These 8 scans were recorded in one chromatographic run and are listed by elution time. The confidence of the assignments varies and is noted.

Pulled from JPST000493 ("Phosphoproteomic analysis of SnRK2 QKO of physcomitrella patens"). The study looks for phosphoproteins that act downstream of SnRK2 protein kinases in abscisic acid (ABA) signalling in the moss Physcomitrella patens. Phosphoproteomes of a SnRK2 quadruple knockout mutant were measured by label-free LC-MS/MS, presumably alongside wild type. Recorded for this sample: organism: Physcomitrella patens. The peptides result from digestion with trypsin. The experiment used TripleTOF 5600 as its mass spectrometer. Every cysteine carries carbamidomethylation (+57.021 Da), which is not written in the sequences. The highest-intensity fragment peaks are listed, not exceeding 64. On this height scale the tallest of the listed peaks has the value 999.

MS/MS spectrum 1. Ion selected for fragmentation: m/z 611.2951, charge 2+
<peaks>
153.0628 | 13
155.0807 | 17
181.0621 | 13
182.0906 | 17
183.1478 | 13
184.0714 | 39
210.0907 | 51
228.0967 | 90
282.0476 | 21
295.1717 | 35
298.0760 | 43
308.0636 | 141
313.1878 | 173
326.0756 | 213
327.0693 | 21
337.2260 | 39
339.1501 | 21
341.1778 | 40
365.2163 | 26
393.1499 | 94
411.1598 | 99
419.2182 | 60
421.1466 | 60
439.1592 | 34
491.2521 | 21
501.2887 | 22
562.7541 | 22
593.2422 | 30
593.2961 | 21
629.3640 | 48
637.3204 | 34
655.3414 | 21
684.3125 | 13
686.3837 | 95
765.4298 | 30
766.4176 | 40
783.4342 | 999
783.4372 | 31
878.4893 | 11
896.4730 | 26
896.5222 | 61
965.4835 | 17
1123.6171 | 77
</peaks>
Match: S(ph)GTIPGPLSGQK - 80%; else SGT(ph)IPGPLSGQK - 5%
Neutral mass: 1220.576 Da
Assigned peaks, assuming the first: 228.0967 -> b_3-H3PO4+; 308.0636 -> b_3-H2O+; 326.0756 -> b_3+; 365.2163 -> internal-IPGP; 421.1466 -> b_4-H2O+; 439.1592 -> b_4+; 629.3640 -> y_6+; 686.3837 -> y_7+; 765.4298 -> y_8-H2O+; 766.4176 -> y_8-NH3+; 783.4372 -> y_8+; 896.5222 -> y_9+

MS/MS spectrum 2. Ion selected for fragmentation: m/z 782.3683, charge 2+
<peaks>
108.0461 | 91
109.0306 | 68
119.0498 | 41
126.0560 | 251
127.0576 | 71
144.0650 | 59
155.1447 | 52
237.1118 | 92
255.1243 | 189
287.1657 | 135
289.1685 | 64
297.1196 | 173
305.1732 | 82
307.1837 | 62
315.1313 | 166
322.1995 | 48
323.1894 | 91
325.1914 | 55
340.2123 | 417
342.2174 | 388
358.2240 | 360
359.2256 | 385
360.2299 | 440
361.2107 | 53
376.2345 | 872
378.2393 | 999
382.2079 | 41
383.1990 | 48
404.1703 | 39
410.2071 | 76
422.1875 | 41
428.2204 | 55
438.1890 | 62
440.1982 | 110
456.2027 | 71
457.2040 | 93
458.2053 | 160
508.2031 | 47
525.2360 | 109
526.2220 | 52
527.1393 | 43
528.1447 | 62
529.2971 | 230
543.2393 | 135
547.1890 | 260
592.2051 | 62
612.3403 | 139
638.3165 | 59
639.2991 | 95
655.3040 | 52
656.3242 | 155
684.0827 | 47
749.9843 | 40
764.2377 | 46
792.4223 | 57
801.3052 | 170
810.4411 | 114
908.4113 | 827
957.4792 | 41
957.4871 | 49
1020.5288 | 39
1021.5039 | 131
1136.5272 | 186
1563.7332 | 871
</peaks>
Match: EANLDLPTT(ph)PDAVK - 85%
Mods: phosphorylation on T9 | Error: -0.6 ppm | Neutral mass: 1562.722 Da
Assigned peaks: 297.1196 -> b_3-H2O+; 315.1313 -> b_3+; 410.2071 -> b_4-H2O+; 428.2204 -> b_4+; 525.2360 -> b_5-H2O+; 526.2220 -> b_5-NH3+; 529.2971 -> y_5+; 543.2393 -> b_5+; 592.2051 -> internal-PTT(ph)PD; 612.3403 -> y_6-H3PO4+; 638.3165 -> b_6-H2O+; 639.2991 -> b_6-NH3+; 656.3242 -> b_6+; 810.4411 -> y_8-H3PO4+; 908.4113 -> y_8+; 1021.5039 -> y_9+; 1136.5272 -> y_10+; 1563.7332 -> precursor+

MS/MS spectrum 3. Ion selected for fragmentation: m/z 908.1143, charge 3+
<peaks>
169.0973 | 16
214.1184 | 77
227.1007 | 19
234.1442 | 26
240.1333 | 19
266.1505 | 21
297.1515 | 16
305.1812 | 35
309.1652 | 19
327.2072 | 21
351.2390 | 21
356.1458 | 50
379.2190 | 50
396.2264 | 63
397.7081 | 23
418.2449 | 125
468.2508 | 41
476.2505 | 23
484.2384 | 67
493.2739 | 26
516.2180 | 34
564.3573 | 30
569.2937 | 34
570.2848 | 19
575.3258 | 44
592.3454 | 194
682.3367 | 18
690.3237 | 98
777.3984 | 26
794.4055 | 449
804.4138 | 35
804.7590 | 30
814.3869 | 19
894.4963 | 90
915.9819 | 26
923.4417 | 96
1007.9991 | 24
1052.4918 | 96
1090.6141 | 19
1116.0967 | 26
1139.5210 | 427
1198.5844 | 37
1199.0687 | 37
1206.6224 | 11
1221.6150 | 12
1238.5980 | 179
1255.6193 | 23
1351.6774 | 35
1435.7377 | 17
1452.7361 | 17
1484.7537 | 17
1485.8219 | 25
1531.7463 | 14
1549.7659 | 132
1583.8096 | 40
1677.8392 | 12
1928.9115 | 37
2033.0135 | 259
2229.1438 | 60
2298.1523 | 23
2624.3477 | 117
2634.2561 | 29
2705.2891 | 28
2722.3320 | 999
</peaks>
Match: VNIS(ph)PVPEEKPTLVSEEPQTYASK - 99%
Mods: phosphorylation on S4 | Error: +2.2 ppm | Neutral mass: 2721.321 Da
Assigned peaks: 214.1184 -> b_2+; 234.1442 -> y_2+; 305.1812 -> y_3+; 327.2072 -> b_3+; 356.1458 -> internal-PEE; 396.2264 -> b_4-H3PO4+; 397.7081 -> y_7++; 468.2508 -> y_4+; 484.2384 -> internal-PEEK; 493.2739 -> b_5-H3PO4+; 569.2937 -> y_5+; 592.3454 -> b_6-H3PO4+; 690.3237 -> b_6+; 794.4055 -> y_7+; 915.9819 -> b_17-H3PO4++; 923.4417 -> y_8+; 1007.9991 -> y_18-H2O++; 1052.4918 -> y_9+; 1139.5210 -> y_10+; 1198.5844 -> y_21++; 1238.5980 -> y_11+; 1351.6774 -> y_12+; 1452.7361 -> y_13+; 1484.7537 -> b_13+; 1485.8219 -> b_14-H3PO4+; 1531.7463 -> y_14-H2O+; 1549.7659 -> y_14+; 1583.8096 -> b_14+; 1677.8392 -> y_15+; 1928.9115 -> b_17+; 2033.0135 -> y_18+; 2229.1438 -> y_20+; 2298.1523 -> y_21-H3PO4+; 2722.3320 -> precursor+

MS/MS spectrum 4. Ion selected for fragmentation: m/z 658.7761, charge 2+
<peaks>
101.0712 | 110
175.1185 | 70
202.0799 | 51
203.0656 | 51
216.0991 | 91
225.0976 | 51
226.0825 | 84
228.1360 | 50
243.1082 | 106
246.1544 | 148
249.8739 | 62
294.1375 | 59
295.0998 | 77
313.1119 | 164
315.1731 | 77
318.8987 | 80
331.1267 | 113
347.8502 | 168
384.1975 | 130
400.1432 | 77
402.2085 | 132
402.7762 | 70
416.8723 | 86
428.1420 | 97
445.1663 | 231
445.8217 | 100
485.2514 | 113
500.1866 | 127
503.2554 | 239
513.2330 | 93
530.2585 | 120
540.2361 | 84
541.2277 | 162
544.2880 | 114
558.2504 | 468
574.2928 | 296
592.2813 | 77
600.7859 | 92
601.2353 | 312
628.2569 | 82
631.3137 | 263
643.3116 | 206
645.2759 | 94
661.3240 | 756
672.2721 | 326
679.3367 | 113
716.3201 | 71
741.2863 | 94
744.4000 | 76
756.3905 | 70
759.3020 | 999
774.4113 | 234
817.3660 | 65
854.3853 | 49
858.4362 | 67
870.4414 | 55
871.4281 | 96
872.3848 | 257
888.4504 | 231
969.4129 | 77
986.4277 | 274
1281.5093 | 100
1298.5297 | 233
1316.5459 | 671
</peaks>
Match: DSQNLSATSS(ph)AR - 90%; else DSQNLSATS(ph)SAR - 10%
Mods: phosphorylation on S10 | Error: -2.2 ppm | Neutral mass: 1315.538 Da
Assigned peaks, assuming the first: 101.0712 -> Imm-Q; 175.1185 -> y_1+; 203.0656 -> b_2+; 216.0991 -> internal-SQ; 228.1360 -> internal-NL; 243.1082 -> internal-QN; 246.1544 -> y_2+; 313.1119 -> b_3-H2O+; 315.1731 -> y_3-H3PO4+; 331.1267 -> b_3+; 402.2085 -> y_4-H3PO4+; 428.1420 -> b_4-NH3+; 445.1663 -> b_4+; 500.1866 -> y_4+; 503.2554 -> y_5-H3PO4+; 530.2585 -> a_5+; 540.2361 -> b_5-H2O+; 541.2277 -> b_5-NH3+; 558.2504 -> b_5+; 574.2928 -> y_6-H3PO4+; 601.2353 -> y_5+; 628.2569 -> b_6-NH3+; 645.2759 -> b_6+; 661.3240 -> y_7-H3PO4+; 672.2721 -> y_6+; 716.3201 -> b_7+; 741.2863 -> y_7-H2O+; 759.3020 -> y_7+; 774.4113 -> y_8-H3PO4+; 817.3660 -> b_8+; 872.3848 -> y_8+; 888.4504 -> y_9-H3PO4+; 986.4277 -> y_9+; 1316.5459 -> precursor+

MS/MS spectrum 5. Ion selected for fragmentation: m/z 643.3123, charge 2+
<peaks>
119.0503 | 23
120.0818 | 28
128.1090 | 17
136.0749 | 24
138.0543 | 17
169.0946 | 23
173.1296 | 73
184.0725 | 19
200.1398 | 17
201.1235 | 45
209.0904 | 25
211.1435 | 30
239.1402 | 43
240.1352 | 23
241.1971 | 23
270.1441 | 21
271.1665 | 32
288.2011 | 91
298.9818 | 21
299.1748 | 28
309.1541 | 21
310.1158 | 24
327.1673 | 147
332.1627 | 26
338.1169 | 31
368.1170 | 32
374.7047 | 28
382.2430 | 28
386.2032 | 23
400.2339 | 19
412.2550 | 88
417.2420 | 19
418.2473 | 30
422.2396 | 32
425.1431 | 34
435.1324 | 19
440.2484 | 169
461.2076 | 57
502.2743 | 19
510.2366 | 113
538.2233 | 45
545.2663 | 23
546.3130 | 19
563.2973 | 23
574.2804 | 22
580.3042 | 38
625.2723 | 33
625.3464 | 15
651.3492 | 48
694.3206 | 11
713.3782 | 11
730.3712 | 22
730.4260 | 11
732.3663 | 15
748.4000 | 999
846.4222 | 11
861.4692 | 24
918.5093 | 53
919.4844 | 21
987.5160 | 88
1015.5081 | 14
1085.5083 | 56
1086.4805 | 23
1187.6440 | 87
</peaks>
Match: SIS(ph)GLPAYEIR - 99%
Mods: phosphorylation on S3 | Error: -1.1 ppm | Neutral mass: 1284.610 Da
Assigned peaks: 136.0749 -> Imm-Y; 173.1296 -> a_2+; 201.1235 -> b_2+; 211.1435 -> internal-LP; 270.1441 -> b_3-H3PO4+; 288.2011 -> y_2+; 327.1673 -> b_4-H3PO4+; 332.1627 -> internal-PAY; 368.1170 -> b_3+; 374.7047 -> y_6++; 417.2420 -> y_3+; 422.2396 -> y_7-H2O++; 425.1431 -> b_4+; 440.2484 -> b_5-H3PO4+; 538.2233 -> b_5+; 580.3042 -> y_4+; 651.3492 -> y_5+; 748.4000 -> y_6+; 861.4692 -> y_7+; 918.5093 -> y_8+; 987.5160 -> y_9-H3PO4+; 1085.5083 -> y_9+

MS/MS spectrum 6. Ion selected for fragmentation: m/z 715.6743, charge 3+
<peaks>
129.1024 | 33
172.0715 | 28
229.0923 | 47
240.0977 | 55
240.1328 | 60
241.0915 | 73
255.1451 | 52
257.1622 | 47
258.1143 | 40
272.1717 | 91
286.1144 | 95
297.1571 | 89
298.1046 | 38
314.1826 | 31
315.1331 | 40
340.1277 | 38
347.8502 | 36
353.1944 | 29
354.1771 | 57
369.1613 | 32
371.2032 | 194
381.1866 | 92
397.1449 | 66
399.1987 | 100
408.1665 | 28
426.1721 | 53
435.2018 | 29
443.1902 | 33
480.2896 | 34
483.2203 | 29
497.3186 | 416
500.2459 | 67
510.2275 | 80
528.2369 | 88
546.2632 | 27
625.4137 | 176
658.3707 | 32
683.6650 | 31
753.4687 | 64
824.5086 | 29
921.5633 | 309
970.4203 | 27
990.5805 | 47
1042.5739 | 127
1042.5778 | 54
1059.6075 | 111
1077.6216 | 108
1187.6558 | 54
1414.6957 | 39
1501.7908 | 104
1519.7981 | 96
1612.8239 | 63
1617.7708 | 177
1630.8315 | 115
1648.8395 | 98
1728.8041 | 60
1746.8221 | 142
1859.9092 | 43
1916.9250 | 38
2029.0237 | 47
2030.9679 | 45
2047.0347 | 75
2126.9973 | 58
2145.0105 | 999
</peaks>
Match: GGGGGLEGEQQSS(ph)PAQKPKPR - 95%
Mods: phosphorylation on S13 | Error: -0.0 ppm | Neutral mass: 2144.001 Da
Assigned peaks: 172.0715 -> b_3+; 229.0923 -> b_4+; 255.1451 -> y_2-NH3+; 257.1622 -> internal-QK; 272.1717 -> y_2+; 286.1144 -> b_5+; 297.1571 -> internal-PAQ; 371.2032 -> a_6+; 381.1866 -> b_6-H2O+; 399.1987 -> b_6+; 443.1902 -> internal-GEQQ; 480.2896 -> y_4-NH3+; 497.3186 -> y_4+; 500.2459 -> a_7+; 510.2275 -> b_7-H2O+; 528.2369 -> b_7+; 625.4137 -> y_5+; 753.4687 -> y_6+; 824.5086 -> y_7+; 921.5633 -> y_8+; 970.4203 -> b_11+; 990.5805 -> y_9-H3PO4+; 1077.6216 -> y_10-H3PO4+; 1519.7981 -> y_14-H3PO4+; 1617.7708 -> y_14+; 1648.8395 -> y_15-H3PO4+; 1728.8041 -> y_15-H2O+; 1746.8221 -> y_15+; 1859.9092 -> y_16+; 1916.9250 -> y_17+; 2030.9679 -> y_19+; 2145.0105 -> precursor+

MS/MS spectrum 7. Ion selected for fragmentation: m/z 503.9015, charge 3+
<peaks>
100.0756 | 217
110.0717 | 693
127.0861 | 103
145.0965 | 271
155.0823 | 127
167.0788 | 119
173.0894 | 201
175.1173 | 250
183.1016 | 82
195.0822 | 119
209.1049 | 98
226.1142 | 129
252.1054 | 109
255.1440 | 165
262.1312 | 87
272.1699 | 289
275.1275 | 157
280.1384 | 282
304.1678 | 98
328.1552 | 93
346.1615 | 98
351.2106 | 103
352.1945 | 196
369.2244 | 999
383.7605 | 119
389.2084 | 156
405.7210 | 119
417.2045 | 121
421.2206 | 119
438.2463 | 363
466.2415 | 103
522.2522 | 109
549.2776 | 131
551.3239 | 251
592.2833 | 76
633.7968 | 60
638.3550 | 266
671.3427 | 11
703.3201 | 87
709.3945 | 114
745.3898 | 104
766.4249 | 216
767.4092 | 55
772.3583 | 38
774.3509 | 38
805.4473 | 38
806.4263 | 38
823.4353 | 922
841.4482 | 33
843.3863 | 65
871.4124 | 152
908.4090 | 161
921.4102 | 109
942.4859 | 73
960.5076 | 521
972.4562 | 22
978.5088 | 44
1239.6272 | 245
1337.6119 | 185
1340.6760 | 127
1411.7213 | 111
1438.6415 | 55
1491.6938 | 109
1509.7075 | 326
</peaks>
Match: ATAAHHGGASLS(ph)PPR - 99%
Mods: phosphorylation on S12 | Error: -3.9 ppm | Neutral mass: 1508.683 Da
Assigned peaks: 110.0717 -> Imm-H; 145.0965 -> a_2+; 155.0823 -> b_2-H2O+; 173.0894 -> b_2+; 175.1173 -> y_1+; 226.1142 -> b_3-H2O+; 252.1054 -> internal-HGG; 255.1440 -> y_2-NH3+; 272.1699 -> y_2+; 280.1384 -> internal-AAH; 346.1615 -> internal-AHH; 351.2106 -> y_3-H2O+; 352.1945 -> y_3-NH3+; 369.2244 -> y_3+; 438.2463 -> y_4-H3PO4+; 522.2522 -> b_12-H3PO4++; 549.2776 -> y_11-H3PO4++; 551.3239 -> y_5-H3PO4+; 633.7968 -> y_12++; 638.3550 -> y_6-H3PO4+; 703.3201 -> b_8+; 709.3945 -> y_7-H3PO4+; 766.4249 -> y_8-H3PO4+; 774.3509 -> b_9+; 823.4353 -> y_9-H3PO4+; 843.3863 -> b_10-H2O+; 921.4102 -> y_9+; 960.5076 -> y_10-H3PO4+; 1239.6272 -> y_13-H3PO4+; 1337.6119 -> y_13+; 1340.6760 -> y_14-H3PO4+; 1438.6415 -> y_14+

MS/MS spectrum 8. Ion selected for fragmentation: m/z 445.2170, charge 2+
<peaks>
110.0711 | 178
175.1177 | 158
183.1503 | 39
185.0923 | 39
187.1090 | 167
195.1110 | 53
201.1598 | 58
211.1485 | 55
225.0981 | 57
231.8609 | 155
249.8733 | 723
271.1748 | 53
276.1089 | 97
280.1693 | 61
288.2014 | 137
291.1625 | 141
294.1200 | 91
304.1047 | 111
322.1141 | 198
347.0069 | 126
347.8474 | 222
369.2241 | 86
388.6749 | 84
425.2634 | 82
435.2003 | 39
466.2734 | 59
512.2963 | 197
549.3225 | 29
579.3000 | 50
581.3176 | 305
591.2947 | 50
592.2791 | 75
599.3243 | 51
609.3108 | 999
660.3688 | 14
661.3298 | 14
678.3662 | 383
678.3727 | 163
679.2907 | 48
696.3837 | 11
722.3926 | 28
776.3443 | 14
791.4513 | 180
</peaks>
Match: LPS(ph)SHIR - 75%; else LPS(ph)SHLR - 20%
Neutral mass: 888.419 Da
Assigned peaks, assuming the first: 110.0711 -> Imm-H; 175.1177 -> y_1+; 183.1503 -> a_2+; 271.1748 -> y_2-NH3+; 280.1693 -> b_3-H3PO4+; 288.2014 -> y_2+; 291.1625 -> y_5-H3PO4++; 388.6749 -> y_6++; 425.2634 -> y_3+; 512.2963 -> y_4+; 581.3176 -> y_5-H3PO4+; 678.3662 -> y_6-H3PO4+; 679.2907 -> y_5+; 776.3443 -> y_6+